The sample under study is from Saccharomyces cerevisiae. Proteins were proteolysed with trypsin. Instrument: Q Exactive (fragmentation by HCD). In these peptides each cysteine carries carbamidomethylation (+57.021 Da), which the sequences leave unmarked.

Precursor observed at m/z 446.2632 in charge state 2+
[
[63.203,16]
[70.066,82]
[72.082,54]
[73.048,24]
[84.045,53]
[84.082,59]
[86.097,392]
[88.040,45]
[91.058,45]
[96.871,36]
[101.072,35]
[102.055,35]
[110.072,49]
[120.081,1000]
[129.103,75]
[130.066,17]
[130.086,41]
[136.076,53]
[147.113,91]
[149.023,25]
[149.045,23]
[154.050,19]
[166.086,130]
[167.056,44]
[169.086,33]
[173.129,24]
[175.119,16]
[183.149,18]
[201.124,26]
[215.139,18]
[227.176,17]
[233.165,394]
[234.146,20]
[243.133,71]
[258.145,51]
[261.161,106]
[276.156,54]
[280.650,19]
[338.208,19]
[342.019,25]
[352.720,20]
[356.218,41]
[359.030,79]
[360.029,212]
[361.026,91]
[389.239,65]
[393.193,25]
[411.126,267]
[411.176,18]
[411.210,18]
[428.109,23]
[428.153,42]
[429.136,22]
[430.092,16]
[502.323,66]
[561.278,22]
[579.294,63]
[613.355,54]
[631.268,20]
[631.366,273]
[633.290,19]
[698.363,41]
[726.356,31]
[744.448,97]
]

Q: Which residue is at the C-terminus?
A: K (lysine).

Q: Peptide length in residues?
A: The peptide is 7 residues long.

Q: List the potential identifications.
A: FLELLEK
Match confidence: 0.99
Alternatives: none in contention

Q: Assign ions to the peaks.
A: 147.113 y1; 276.156 y2; 389.239 y3; 502.323 y4; 631.366 y5; 744.448 y6; 261.161 b2; 129.103 y1-H2O; 130.086 y1-NH3; 258.145 y2-H2O; 613.355 y5-H2O; 233.165 a2; 215.139 int(LE-CO); 227.176 int(LL); 243.133 int(LE); 338.208 int(LEL-H2O); 356.218 int(LEL); 84.045 imm(E-H2O); 84.082 imm(K-NH3); 86.097 imm(L/I); 102.055 imm(E); 120.081 imm(F)